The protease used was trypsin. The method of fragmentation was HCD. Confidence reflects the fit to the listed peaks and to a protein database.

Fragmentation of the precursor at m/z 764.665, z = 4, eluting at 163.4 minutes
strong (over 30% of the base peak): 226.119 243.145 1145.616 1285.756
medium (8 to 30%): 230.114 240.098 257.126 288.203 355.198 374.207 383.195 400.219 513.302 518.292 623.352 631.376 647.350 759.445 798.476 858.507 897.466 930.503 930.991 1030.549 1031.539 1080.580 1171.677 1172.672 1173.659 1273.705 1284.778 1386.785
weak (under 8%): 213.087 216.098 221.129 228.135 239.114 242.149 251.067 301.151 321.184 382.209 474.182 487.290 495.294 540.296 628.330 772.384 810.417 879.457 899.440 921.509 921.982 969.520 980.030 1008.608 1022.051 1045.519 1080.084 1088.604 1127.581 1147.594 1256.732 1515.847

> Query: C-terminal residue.
R = arginine.

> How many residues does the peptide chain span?
The peptide is 27 residues long.

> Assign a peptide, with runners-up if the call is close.
QTAVLQQQVTVNTEELKGTEVQLTELR
Estimated probability: 0.99

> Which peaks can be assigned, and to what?
213.087  b2-NH3
216.098  NT internal
228.135  QV internal
230.114  b2
242.149  LQ internal
257.126  QQ internal
288.203  y2
301.151  b3
382.209  b4-H2O
383.195  b4-NH3
400.219  b4
474.182  NTEE internal
495.294  b5-H2O
513.302  b5
518.292  y4
623.352  b6-H2O
631.376  y5
759.445  y6
858.507  y7
879.457  b8-H2O
897.466  b8
921.982  y16-NH3²⁺
930.503  y16²⁺
969.520  y8-H2O
980.030  y17²⁺
1022.051  y18-NH3²⁺
1030.549  y18²⁺
1080.084  y19²⁺
1080.580  b10-NH3
1088.604  y9
1145.616  y10
1273.705  y11
1386.785  y12
1515.847  y13

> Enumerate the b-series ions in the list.
b2, b3, b4, b5 and b8.

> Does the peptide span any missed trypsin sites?
1 (after K17).

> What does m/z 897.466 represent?
The signal at m/z 897.466 corresponds to b8, namely the first 8 residues (QTAVLQQQ), charge 1+.

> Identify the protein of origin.
Keratin, type I cytoskeletal 20 (KRT20, P35900), residues 264 to 290.